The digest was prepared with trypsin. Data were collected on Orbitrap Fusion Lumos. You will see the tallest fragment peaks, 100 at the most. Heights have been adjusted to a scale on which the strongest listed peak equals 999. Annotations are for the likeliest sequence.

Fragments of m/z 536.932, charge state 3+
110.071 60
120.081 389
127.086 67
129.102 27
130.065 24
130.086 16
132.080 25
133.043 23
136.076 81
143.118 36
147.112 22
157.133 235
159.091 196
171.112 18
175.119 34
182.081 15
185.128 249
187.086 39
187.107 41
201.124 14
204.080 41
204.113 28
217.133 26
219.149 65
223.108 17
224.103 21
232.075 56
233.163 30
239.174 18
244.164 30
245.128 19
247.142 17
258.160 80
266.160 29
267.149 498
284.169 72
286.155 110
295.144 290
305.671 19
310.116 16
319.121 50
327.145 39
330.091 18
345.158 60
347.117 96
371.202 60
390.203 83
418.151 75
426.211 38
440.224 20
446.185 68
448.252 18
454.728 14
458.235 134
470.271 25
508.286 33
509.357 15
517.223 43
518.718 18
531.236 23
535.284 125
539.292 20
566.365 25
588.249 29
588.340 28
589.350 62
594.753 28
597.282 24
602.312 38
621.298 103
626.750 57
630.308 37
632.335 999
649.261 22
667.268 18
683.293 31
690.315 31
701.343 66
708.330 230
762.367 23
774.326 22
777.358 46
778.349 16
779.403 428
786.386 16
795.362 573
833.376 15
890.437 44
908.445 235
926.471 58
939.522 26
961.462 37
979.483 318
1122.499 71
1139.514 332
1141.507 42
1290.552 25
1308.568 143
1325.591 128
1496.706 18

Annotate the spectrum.
110.071 -> imm(H), 129.102 -> y1-18, 130.086 -> y1-17, 133.043 -> imm(C(cam)), 136.076 -> imm(Y), 143.118 -> int. AV-28, 147.112 -> y1, 157.133 -> a2, 159.091 -> imm(W), 171.112 -> int. AV, 185.128 -> b2, 201.124 -> int. LS, 204.080 -> int. C[+57.0215]A-28, 232.075 -> int. C[+57.0215]A, 258.160 -> int. VW-28, 266.160 -> y2-18, 284.169 -> y2, 286.155 -> int. VW, 319.121 -> int. WC[+57.0215]-28, 345.158 -> int. C[+57.0215]AL, 347.117 -> int. WC[+57.0215], 371.202 -> y3, 418.151 -> int. WC[+57.0215]A, 440.224 -> y4-18, 446.185 -> int. VWC[+57.0215], 454.728 -> y8^2+, 458.235 -> y4, 470.271 -> b4, 517.223 -> int. AVWC[+57.0215], 531.236 -> int. WC[+57.0215]AL, 602.312 -> a5, 621.298 -> y5, 630.308 -> b5, 690.315 -> y6-18, 701.343 -> b6, 708.330 -> y6, 777.358 -> y7-18, 795.362 -> y7, 890.437 -> y8-18, 908.445 -> y8, 979.483 -> y9, 1139.514 -> y10, 1308.568 -> y11-17, 1325.591 -> y11

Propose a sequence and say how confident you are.
LAVWC[+57.0215]ALSSYSSHK
Assignment confidence: high
Also possible: -

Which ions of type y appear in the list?
y1, y2, y3, y4, y5, y6, y7, y8, y9, y10 and y11.